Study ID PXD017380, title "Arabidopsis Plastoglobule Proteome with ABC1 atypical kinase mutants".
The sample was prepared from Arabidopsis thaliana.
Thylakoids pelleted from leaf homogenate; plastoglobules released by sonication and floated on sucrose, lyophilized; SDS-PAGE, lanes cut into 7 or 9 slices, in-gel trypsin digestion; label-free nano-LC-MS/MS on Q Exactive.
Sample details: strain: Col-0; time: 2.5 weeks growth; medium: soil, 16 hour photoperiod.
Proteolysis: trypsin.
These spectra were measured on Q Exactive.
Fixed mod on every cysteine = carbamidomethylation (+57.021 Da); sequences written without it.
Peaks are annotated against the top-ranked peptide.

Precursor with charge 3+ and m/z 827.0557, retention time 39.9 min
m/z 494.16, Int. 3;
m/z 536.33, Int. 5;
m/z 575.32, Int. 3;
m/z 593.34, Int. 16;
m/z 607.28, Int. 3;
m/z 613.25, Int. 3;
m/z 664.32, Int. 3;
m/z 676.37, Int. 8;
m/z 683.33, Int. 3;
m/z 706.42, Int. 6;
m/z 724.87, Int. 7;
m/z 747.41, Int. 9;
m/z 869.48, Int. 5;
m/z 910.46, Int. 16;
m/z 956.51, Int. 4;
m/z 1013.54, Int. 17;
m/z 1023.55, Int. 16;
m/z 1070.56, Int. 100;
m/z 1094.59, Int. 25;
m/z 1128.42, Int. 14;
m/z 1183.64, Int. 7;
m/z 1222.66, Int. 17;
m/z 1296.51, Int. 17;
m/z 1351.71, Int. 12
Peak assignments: y5 = 593.34 | y6 +L = 706.42 | y7 +Y = 869.48 | y8 +S = 956.51 | y9 +G = 1013.54 | y10 +G = 1070.56 | y11 +I = 1183.64 | y13 +PA = 1351.71 | y13 2+ = 676.37 | b11 = 1128.42 | b13 +PA = 1296.51 | y5-H2O = 575.32 | y14-H2O 2+ = 724.87
Likeliest peptide: AFTADESSGM[+15.9949]DPAIGGSYLGFIEK, probability 90%
Theoretical neutral mass: 2478.1261 Da; Share of listed intensity explained: 68%; Precursor neutral mass: 2478.145 Da; Residues whose order the peaks leave open: A1-D11, P12-A13, G20-K24
Another precursor seems to contribute: FGPEQALYATAESLR (2+), giving y7 = 747.41 | y8 = 910.46 | y9 = 1023.55 | y10 = 1094.59